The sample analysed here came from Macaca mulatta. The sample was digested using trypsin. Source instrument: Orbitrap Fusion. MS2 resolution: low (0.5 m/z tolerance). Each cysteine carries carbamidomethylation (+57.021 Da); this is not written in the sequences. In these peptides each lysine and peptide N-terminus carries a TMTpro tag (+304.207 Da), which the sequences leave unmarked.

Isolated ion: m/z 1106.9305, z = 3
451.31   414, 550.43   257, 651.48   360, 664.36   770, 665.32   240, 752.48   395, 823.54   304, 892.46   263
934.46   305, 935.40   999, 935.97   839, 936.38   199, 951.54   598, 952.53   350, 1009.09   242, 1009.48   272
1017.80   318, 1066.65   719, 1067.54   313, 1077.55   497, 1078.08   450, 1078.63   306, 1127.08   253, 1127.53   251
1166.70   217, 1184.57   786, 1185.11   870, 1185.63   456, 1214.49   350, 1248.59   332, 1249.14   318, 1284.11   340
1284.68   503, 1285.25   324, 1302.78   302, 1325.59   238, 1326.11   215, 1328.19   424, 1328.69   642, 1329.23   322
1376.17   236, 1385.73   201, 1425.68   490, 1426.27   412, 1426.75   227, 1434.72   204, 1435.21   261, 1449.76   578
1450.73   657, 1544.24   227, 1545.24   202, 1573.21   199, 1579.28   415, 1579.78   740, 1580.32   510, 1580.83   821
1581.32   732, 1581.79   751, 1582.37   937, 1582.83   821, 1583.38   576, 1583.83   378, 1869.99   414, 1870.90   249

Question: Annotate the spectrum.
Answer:
y1+: 451.31
y2+: 550.43
y3+: 651.48
y4+: 752.48
y5+: 823.54
y6+: 951.54
y7+: 1066.65
y9+: 1302.78
y10+: 1449.76
y16++: 1214.49
y18++: 1328.69
b3+: 664.36
b5+: 892.46
b11+: 1869.99
b11++: 935.40
b12++: 1009.48
b13++: 1077.55
b14++: 1127.08
b15++: 1184.57
b16++: 1248.59
b17++: 1284.11
b20++: 1435.21
b18-H2O++: 1325.59
b19-H2O++: 1376.17
b3+ iso1: 665.32
y6+ iso1: 952.53
y7+ iso1: 1067.54
y10+ iso1: 1450.73
b11+ iso1: 1870.90

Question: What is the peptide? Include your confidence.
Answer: PFDVEATKEEDFHVDQATTVK
Match probability: 99%

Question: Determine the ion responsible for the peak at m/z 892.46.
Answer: mz=892.46; ion=b5+; description=the first 5 residues (PFDVE), charge 1+

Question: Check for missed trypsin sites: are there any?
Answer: 1; cleavage was missed after K8.

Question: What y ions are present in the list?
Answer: y1, y2, y3, y4, y5, y6, y7, y9, y10, y16 and y18.

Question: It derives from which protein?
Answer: Alpha-1-antitrypsin (SERPINA1, F6U0C8), residues 261 to 281; it is shared, with other genes numbering 1.